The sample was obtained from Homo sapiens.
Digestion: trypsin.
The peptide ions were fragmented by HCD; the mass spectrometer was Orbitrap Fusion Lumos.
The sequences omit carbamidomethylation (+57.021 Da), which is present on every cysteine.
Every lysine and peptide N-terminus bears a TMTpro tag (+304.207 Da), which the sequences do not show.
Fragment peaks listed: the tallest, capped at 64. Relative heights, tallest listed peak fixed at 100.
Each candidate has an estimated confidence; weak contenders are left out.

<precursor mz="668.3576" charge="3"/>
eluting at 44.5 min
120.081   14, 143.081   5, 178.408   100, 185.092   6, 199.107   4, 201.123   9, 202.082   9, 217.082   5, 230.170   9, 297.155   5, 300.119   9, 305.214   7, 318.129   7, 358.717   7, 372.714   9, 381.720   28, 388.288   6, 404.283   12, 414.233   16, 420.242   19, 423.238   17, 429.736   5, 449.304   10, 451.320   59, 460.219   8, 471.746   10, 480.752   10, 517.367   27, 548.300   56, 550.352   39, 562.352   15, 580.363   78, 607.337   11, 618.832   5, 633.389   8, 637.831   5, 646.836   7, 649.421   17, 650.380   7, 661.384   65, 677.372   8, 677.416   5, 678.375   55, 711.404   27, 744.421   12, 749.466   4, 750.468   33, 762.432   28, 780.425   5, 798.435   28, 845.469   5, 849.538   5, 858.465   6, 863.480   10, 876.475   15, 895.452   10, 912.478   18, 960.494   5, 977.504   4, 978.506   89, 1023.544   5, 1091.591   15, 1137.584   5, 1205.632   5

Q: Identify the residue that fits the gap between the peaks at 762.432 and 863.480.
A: Gap: 101.048 | Match: threonine (T) | Residue mass: 101.048

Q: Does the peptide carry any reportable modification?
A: Nope.

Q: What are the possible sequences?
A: DQLTTDLNSMEK - 99%

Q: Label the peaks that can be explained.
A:
y(1) 451.320
y(2) 580.363
y(3) 711.404
y(4) 798.435
y(5) 912.478
b(1) 420.242
b(2) 548.300
b(3) 661.384
b(4) 762.432
b(5) 863.480
b(6) 978.506
b(7) 1091.591
b(8) 1205.632
y(2)-H2O 562.352
y(4)-H2O 780.425
y(5)-NH3 895.452
b(4)-H2O 744.421
b(5)-H2O 845.469
b(6)-H2O 960.494
a(3) 633.389
int NS 202.082
int TD 217.082
int TTD-H2O 300.119
int TTD 318.129
whole tag 305.214

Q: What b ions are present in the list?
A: b1, b2, b3, b4, b5, b6, b7 and b8.

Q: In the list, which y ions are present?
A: y1, y2, y3, y4 and y5.